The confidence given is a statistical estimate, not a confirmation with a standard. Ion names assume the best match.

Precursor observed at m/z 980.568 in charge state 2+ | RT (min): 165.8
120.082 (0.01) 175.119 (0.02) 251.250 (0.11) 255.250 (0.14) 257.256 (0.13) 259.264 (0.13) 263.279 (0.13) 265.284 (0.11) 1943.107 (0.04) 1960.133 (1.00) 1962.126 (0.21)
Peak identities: y1 +R 175.119 | precursor 1960.133
Possible sequences:
#1 [TMTpro]-NTMALLAANNLLAGLR: about even
Observed mass: 1959.121 Da

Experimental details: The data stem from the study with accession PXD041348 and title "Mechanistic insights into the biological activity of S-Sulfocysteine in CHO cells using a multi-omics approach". The biological source of the sample is Cricetulus griseus. Experimental condition: run type: fraction series; strain: CHO-K1 GS; material: cells; extract: tryptic peptides, high pH reversed-phase fraction; fraction: fraction 4. The peptides come from proteins digested with trypsin. The mass spectrometer used for acquisition was timsTOF Pro.